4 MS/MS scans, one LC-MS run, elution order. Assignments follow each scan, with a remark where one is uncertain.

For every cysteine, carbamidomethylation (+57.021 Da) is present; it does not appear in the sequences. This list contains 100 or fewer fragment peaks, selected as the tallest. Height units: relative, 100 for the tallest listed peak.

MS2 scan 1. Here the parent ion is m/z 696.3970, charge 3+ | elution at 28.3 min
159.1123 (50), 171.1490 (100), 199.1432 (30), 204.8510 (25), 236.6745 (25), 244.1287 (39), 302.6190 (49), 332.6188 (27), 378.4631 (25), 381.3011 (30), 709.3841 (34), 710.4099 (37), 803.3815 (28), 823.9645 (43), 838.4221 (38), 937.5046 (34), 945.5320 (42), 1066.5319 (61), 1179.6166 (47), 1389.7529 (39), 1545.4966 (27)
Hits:
- VVDKAGKPIIEVEFKGETK	probable
Cleavages seen: 7 of 18
Peak labels:
ion	m/z
a2	171.1490
b2	199.1432
internal DK	244.1287
y6	709.3841
y7	838.4221
y8	937.5046
y9	1066.5319
y10	1179.6166
y12	1389.7529

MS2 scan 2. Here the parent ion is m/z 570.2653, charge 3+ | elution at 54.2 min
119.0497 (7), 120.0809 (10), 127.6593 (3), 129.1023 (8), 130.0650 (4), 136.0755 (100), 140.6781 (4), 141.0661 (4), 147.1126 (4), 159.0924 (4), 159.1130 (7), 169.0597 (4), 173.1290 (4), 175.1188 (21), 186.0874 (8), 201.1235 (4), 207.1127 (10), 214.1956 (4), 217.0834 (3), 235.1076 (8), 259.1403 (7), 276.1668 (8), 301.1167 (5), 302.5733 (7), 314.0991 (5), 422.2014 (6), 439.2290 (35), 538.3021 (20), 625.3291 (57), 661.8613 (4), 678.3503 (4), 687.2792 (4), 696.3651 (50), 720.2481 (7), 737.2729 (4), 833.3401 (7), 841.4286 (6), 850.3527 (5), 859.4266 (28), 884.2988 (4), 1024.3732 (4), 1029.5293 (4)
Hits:
- ANDSEYGLYASVYTR	confident
Cleavages seen: 11 of 14
Peak labels:
ion	m/z
Imm-Y	136.0755
b2-NH3	169.0597
y1	175.1188
b2	186.0874
internal YA-CO	207.1127
internal SE	217.0834
internal YA	235.1076
y2-NH3	259.1403
y2	276.1668
b3	301.1167
y3-NH3	422.2014
y3	439.2290
y4	538.3021
y5	625.3291
y6-H2O	678.3503
y6	696.3651
b7-NH3	720.2481
b7	737.2729
b8-NH3	833.3401
y7-H2O	841.4286
b8	850.3527
y7	859.4266
y9	1029.5293

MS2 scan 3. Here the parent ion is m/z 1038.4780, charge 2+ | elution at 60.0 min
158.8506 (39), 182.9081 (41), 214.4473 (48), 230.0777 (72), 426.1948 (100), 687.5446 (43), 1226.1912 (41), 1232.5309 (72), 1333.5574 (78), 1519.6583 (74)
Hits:
- DNLTLWTSSDGNEAEGAAPK	possible
Peak labels:
ion	m/z
b2	230.0777
b4-H2O	426.1948
y13	1232.5309
y15	1519.6583

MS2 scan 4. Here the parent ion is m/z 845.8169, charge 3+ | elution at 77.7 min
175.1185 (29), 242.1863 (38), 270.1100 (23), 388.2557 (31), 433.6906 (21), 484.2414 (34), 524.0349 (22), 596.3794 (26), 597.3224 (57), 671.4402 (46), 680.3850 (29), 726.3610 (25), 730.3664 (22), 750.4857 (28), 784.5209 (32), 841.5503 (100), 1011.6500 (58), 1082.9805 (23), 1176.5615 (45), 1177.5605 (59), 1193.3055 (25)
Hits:
- IKPGDTLIEPTSGNTGIGLALVAAVK	possible
Peak labels:
ion	m/z
b2	242.1863
internal PGD	270.1100
y4	388.2557
internal PGDTL	484.2414
internal PGDTLI	597.3224
y7	671.4402
y8	784.5209
y9	841.5503
y11	1011.6500

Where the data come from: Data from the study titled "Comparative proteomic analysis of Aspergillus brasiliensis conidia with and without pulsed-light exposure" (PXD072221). The sample was sourced from Aspergillus brasiliensis CBS 101740. Experimental condition: strain: CBS 101740; material: conidia; treatment: pulsed light; dose: 1.24 J/cm2. Proteins were digested with trypsin. The spectra were recorded on Q Exactive HF.